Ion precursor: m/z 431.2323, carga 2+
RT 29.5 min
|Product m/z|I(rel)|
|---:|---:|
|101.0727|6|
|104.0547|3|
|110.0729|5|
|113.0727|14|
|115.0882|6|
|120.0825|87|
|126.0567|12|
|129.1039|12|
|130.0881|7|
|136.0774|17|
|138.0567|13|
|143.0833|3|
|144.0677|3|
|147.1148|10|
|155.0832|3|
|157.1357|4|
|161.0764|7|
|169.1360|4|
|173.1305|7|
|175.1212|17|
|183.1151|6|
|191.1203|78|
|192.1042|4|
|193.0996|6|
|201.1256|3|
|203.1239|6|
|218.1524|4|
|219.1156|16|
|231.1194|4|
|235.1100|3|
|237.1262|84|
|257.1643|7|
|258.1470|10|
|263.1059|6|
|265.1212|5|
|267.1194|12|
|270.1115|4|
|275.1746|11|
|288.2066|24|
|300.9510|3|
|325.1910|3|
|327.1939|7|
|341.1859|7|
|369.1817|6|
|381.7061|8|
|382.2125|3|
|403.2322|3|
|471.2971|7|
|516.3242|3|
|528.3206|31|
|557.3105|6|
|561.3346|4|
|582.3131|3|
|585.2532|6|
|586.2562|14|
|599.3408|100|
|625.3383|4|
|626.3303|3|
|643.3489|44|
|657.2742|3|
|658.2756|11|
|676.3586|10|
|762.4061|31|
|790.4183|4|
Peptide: AFDGPVQK
Probability correct: 99%
Lower-ranked matches: n/a
Modified residues: none; Chemical formula: C39H60N10O12; Precursor mass error: +12.6 ppm; Bonds covered: 6 of 7; Precursor neutral mass: 860.450 Da; Order not fixed by the main ion series: P5-V6
Peak annotations: 147.11 y1 +K | 275.17 y2 +Q | 471.30 y4 +PV | 528.32 y5 +G | 643.35 y6 +D | 790.42 y7 +F | 219.12 b2 +AF | 129.10 y1-H2O | 130.09 y1-NH3 | 257.16 y2-H2O | 258.15 y2-NH3 | 625.34 y6-H2O | 191.12 a2 | 270.11 internal DGP | 325.19 internal PVQ | 369.18 internal DGPV | 382.21 internal GPVQ | 101.07 imm Q | 120.08 imm F

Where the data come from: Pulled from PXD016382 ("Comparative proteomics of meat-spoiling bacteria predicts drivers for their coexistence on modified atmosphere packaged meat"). Conditions of this sample: material: bacterial cells; medium: meat simulation medium; time: exponential growth phase. Proteins were cut into peptides with trypsin. Instrument and fragmentation method: Q Exactive HF-X, HCD.